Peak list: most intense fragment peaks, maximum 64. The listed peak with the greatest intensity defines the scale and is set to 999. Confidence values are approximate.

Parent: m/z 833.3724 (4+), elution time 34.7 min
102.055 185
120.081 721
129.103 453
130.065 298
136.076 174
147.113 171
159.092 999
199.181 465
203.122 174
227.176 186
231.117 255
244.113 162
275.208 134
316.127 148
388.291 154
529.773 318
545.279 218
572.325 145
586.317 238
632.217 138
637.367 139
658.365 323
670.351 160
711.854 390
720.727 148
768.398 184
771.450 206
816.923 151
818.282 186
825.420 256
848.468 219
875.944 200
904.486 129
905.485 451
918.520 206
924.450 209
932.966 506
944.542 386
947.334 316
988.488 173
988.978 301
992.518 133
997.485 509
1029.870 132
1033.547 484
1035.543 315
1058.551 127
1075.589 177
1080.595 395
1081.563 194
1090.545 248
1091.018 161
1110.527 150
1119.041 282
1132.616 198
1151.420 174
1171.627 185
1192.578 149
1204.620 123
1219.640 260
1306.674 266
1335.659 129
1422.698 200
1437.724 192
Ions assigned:
102.055 Imm-E
120.081 Imm-F
129.103 y1-H2O
147.113 y1
159.092 Imm-W
275.208 y2
316.127 internal-EW
388.291 y3
529.773 y9-NH3^2+
632.217 b6
711.854 y12^2+
768.398 y13^2+
818.282 b7
825.420 y14^2+
875.944 y15^2+
924.450 y16-NH3^2+
932.966 y16^2+
944.542 y8
947.334 b8
988.488 y17-H2O^2+
988.978 y17-NH3^2+
997.485 y17^2+
1058.551 y9-NH3
1075.589 y9
1110.527 y19-NH3^2+
1119.041 y19^2+
1151.420 b10
1192.578 y20^2+
1204.620 y10
1335.659 y11
1422.698 y12
Best match: SGDQDEWEFGWENTNISMEMPTKDDIKK
Conf.: 99%
Modified residues: none; Calculated mass: 3329.4493 Da; Error: +3.4 ppm; Matched intensity: 53%; Bonds covered: 18 of 27; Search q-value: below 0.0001; Protein match: Arginase (MMP1585, Q6LWW9)

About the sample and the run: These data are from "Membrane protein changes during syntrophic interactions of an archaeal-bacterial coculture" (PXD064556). The study's record names Nitratidesulfovibrio vulgaris str. Hildenborough and Methanococcus maripaludis S2. Conditions of this sample: treatment: monoculture; material: whole cells; medium: CCMA medium, anaerobic, 37 °C; time: stationary phase. Peptides were generated by digestion with trypsin. Precursors were fragmented using HCD; instrument: Orbitrap Exploris 480.